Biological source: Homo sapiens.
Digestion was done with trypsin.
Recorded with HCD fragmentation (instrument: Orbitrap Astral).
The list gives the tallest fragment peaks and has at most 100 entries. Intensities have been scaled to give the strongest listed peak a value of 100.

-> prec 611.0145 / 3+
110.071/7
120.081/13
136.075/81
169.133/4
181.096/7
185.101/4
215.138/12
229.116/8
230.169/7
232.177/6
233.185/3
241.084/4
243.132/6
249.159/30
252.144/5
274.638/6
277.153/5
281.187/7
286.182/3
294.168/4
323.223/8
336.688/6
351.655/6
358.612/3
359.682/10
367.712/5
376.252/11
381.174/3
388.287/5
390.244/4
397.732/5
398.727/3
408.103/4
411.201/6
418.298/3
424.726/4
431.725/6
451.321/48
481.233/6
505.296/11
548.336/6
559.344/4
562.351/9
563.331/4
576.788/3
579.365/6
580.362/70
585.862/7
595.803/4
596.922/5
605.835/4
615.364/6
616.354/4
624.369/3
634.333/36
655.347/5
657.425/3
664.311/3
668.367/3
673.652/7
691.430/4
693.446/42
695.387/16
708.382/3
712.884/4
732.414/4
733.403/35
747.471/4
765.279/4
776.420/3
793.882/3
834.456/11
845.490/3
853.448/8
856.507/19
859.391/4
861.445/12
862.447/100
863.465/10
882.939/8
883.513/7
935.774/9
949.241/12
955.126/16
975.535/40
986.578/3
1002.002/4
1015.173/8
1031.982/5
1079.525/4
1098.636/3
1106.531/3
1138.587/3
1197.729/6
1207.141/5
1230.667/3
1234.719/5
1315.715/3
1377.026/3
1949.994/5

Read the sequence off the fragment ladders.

Taking the precursor at m/z 611.0145 with its charge of 3+, we get a neutral mass of 1830.022 Da.

Series: y; read from: C-terminus; start: water plus a proton (19.018):
y1 451.321: +432.303 = K(+304.21)
y2 580.362: +129.041 = E
y3 693.446: +113.084 = L/I
y4 856.507: +163.061 = Y
y6 1098.636: +242.129 = possibly E + L/I (order not shown)
The whole peptide (MH+) lies 732.39 above the last y ion, matching a gap, not read here

In the b series, reading runs from the N-terminus and begins at a proton (1.007):
b1 376.252: +375.245 = A with the terminal +304.21
b2 505.296: +129.044 = E
b3 634.333: +129.037 = E
b4 733.403: +99.070 = V
b5 862.447: +129.044 = E
b6 975.535: +113.088 = L/I
b7 1138.587: +163.052 = Y
The gap from the last b ion to the whole peptide (MH+, less water) is 674.43, which corresponds to a gap, not read here

The spectrum is assigned to [+304.2071]-AEEVELYLEK[+304.2071], calculated mass 1830.027 Da. The mass differences alone cannot distinguish L from I.

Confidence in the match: confident, 99%
Peak annotations:
* 451.32 = y1+
* 580.36 = y2+
* 693.45 = y3+
* 856.51 = y4+
* 1098.64 = y6+
* 376.25 = b1+
* 505.30 = b2+
* 634.33 = b3+
* 733.40 = b4+
* 862.45 = b5+
* 975.54 = b6+
* 1138.59 = b7+
* 562.35 = y2-H2O+
* 563.33 = y2-NH3+
* 834.46 = a5+
* 215.14 = int. EL-CO
* 229.12 = int. EV
* 243.13 = int. EL
* 249.16 = int. LY-CO
* 277.15 = int. LY
* 136.08 = imm(Y)